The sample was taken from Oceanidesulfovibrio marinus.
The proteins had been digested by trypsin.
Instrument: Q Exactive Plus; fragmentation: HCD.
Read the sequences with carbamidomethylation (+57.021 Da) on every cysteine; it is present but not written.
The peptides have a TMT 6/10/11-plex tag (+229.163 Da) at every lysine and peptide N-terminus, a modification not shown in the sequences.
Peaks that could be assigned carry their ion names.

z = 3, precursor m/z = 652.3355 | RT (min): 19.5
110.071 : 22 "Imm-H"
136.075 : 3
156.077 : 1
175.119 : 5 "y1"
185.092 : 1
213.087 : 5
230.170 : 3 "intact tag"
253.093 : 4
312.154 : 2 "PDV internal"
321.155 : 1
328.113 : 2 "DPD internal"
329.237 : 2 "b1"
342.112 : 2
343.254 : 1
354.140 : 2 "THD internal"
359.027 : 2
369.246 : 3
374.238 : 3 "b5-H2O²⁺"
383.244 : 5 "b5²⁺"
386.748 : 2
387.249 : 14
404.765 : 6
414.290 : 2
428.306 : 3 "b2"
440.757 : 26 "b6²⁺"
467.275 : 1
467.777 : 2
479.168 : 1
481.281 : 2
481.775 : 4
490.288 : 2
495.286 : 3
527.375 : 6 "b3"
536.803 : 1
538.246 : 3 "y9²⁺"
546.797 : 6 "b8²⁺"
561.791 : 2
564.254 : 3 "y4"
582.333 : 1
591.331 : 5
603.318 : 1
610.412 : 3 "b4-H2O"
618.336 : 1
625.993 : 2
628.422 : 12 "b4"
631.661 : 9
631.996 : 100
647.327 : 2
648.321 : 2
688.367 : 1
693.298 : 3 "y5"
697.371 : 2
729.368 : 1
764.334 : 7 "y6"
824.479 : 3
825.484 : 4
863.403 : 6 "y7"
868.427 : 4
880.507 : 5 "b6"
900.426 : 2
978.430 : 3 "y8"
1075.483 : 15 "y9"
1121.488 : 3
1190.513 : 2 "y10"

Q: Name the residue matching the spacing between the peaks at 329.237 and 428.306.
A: The residue mass of valine (V) is 99.068, which matches the gap of 99.069.

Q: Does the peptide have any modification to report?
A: No, none to report.

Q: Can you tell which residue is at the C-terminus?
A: Arginine, R.

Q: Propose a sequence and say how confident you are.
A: {"VVVTHDPDVAEQCTR": "high"}

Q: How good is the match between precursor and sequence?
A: We calculate m/z 652.3333, so the error is +3.3 ppm.